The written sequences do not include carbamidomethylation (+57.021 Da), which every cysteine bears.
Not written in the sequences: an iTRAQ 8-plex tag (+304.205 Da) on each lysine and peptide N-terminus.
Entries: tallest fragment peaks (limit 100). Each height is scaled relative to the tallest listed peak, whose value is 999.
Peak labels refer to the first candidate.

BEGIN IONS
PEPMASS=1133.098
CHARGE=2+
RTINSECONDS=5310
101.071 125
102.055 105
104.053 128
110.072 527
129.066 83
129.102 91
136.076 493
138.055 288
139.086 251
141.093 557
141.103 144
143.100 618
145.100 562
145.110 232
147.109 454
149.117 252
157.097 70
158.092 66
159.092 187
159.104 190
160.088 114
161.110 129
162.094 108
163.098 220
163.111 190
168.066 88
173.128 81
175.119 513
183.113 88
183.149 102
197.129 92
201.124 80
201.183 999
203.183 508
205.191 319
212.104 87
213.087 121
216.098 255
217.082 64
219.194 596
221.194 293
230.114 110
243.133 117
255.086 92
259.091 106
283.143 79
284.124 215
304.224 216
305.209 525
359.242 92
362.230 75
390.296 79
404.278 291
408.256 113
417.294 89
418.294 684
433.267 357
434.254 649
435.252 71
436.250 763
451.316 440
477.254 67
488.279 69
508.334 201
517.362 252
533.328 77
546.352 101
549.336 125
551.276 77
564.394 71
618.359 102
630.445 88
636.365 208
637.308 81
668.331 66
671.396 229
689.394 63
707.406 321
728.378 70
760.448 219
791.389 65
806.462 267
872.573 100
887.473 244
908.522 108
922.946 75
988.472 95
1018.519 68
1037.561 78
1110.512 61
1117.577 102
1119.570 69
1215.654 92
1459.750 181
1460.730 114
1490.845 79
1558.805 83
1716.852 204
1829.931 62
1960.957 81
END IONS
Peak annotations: immonium Q 101.071, immonium E 102.055, immonium M 104.053, y1-NH3 158.092, y1 175.119, intact tag 305.209, y3 359.242, a1 408.256, b1 436.250, y4 488.279, b2 549.336, b3-H2O 618.359, b3 636.365, b4-H2O 689.394, b4 707.406, b5 806.462, y12 1459.750, y13 1558.805, y15 1716.852, y16 1829.931, b15-NH3 1960.957
Possible peptides:
1) MLSAVSQQVQCIQEALR, probability 99%
Mods: only the fixed ones | Formula: C88[13C]7H165N28[15N]O30S2 | Share of listed intensity explained: 21% | Cleavages seen: 8 of 16 | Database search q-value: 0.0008 | From protein: Cytoplasmic dynein 1 heavy chain 1 (DYNC1H1, Q14204) | Taxon: Homo sapiens

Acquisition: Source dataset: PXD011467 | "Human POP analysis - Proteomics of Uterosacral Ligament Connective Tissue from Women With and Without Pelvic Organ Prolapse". The specimen is from Homo sapiens. Proteolysis: trypsin. Acquired on Q Exactive.